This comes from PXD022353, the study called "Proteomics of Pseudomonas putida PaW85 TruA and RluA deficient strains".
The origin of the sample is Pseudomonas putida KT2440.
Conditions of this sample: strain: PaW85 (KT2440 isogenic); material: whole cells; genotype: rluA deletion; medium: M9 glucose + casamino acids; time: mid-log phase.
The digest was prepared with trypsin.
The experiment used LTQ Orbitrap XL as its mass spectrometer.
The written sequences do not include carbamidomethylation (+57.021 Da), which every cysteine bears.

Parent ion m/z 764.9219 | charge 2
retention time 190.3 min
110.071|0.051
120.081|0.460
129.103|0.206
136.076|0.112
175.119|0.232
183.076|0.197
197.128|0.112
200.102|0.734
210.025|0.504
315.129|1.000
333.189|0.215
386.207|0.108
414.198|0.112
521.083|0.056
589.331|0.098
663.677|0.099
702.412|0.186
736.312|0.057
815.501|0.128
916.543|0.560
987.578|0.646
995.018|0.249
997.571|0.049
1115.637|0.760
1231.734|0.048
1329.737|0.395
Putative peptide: AQDVQATLLELTAR (99%)
Intensity explained: 68% | Backbone bonds with an ion: 9 of 13 | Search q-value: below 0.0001 | Source protein: Anhydro-N-acetylmuramic acid kinase (anmK, Q88QQ4)
Peaks accounted for:
y1 +R: 175.119
y5: 589.331
y6 +L: 702.412
y7 +L: 815.501
y8 +T: 916.543
y9 +A: 987.578
y10 +Q: 1115.637
y12 +DV: 1329.737
b2 +AQ: 200.102
b3 +D: 315.129
b4 +V: 414.198
b2-NH3: 183.076